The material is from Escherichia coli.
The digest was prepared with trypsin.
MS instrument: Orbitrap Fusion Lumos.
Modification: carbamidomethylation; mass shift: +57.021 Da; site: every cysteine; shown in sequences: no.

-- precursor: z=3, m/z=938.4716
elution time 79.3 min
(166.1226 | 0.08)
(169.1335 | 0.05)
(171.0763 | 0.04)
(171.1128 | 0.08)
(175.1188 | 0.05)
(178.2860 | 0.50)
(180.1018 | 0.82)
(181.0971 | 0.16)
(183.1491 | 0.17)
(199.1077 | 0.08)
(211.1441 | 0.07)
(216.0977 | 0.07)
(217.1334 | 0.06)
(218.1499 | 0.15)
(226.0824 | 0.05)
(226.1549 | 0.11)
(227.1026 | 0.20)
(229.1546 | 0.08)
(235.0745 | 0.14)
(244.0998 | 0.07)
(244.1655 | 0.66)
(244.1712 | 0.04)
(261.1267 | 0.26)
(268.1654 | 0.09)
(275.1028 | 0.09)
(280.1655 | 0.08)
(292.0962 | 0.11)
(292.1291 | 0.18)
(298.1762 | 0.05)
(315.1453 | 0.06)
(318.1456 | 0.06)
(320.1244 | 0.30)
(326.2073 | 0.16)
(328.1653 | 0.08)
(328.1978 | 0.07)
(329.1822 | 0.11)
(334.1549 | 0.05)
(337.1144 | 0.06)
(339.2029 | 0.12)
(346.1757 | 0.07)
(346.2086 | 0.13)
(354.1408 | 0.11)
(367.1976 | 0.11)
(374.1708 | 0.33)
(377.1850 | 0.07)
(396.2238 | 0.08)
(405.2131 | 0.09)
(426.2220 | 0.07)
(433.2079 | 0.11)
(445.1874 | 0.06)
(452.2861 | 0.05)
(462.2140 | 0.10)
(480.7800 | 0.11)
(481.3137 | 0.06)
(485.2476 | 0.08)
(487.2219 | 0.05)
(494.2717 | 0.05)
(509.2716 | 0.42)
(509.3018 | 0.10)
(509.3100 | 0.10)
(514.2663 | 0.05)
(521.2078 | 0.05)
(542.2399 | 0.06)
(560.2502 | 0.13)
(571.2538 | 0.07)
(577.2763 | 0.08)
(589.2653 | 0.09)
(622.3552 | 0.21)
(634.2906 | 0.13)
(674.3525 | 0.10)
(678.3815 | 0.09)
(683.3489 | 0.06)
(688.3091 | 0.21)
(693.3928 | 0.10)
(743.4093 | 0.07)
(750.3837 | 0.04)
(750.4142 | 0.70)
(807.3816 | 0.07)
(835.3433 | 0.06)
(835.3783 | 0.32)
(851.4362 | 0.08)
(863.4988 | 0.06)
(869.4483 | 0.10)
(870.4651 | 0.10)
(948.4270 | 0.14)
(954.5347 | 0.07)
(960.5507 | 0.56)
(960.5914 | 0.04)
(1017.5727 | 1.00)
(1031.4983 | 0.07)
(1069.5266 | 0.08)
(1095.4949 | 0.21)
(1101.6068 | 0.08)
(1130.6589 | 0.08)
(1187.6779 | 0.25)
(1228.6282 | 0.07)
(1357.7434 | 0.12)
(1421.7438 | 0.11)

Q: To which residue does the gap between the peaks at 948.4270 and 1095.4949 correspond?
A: Here the gap is 147.0679, a match for phenylalanine (F) with its residue mass of 147.0684.

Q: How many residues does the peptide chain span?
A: Length: 25 residues.

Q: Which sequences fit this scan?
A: {"LM[Oxidation]PEFWQFPTVSM[Oxidation]GLGPIGAIYQAK": "99%"}

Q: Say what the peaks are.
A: y2 at 218.1499, b2 at 261.1267, int LGP at 268.1654, int PTV-H2O at 280.1655, int SM[Oxidation]G at 292.0962, int PTV at 298.1762, int M[Oxidation]GL at 318.1456, int FPT-H2O at 328.1653, y3-H2O at 328.1978, y3-NH3 at 329.1822, int PIGA at 339.2029, int FPT at 346.1757, y3 at 346.2086, y7-NH3²⁺ at 367.1976, int PEF at 374.1708, int IYQ at 405.2131, int PIGAI at 452.2861, int FWQ at 462.2140, y9²⁺ at 480.7800, b4 at 487.2219, y4 at 509.2716, int M[Oxidation]PEF at 521.2078, int PEFW at 560.2502, int PTVSM[Oxidation]G at 589.2653, y5 at 622.3552, b5 at 634.2906, int PEFWQ at 688.3091, y6 at 693.3928, y7 at 750.4142, int PEFWQF at 835.3783, y8 at 863.4988, b7 at 948.4270, y9 at 960.5507, y10 at 1017.5727, b8-CH4SO at 1031.4983, b8 at 1095.4949, y11 at 1130.6589, y12 at 1187.6779, y22²⁺ at 1228.6282, y14-CH4SO at 1357.7434, y14 at 1421.7438

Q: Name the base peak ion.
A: Assignment for m/z 1017.5727: y10, i.e. the last 10 residues (GPIGAIYQAK), charge 1+.